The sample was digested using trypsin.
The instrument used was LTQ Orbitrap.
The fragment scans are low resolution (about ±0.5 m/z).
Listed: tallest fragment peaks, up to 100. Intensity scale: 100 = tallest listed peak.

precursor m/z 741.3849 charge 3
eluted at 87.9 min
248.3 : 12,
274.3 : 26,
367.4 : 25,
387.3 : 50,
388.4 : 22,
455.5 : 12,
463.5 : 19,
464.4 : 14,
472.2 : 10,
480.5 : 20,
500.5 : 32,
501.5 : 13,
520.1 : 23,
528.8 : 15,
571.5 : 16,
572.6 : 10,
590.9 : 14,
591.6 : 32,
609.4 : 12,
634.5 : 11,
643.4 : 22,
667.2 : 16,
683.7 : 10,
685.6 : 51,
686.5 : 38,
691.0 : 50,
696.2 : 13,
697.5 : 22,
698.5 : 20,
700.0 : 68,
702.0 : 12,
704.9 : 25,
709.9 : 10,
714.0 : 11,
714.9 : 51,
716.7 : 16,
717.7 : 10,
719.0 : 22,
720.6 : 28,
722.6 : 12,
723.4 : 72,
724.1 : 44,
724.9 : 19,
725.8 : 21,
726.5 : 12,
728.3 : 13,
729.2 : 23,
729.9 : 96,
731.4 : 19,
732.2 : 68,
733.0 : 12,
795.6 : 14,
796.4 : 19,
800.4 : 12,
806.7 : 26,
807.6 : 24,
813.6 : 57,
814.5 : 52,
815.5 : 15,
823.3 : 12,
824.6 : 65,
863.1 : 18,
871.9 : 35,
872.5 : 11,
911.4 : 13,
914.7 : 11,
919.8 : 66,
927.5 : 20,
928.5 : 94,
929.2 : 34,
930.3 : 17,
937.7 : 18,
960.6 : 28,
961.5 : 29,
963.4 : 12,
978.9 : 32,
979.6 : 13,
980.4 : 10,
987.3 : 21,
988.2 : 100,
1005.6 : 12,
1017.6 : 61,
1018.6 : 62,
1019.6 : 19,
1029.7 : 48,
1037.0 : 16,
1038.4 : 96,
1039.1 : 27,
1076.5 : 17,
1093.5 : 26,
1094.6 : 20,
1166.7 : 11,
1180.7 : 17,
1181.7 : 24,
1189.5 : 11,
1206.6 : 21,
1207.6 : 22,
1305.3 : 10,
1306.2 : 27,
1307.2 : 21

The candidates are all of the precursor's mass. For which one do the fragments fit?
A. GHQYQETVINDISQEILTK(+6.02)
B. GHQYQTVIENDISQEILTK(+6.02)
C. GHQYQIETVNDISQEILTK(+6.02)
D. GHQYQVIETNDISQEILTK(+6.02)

B.

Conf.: 99%
Peaks accounted for: {"b16²⁺": 928.5, "b12²⁺": 700.0, "y7": 824.6, "b15²⁺": 871.9, "y3": 367.4, "y12²⁺": 704.9, "b11²⁺": 643.4, "b8": 927.5, "y4": 480.5, "y8": 937.7, "b9²⁺": 528.8, "y5": 609.4, "y10": 1166.7}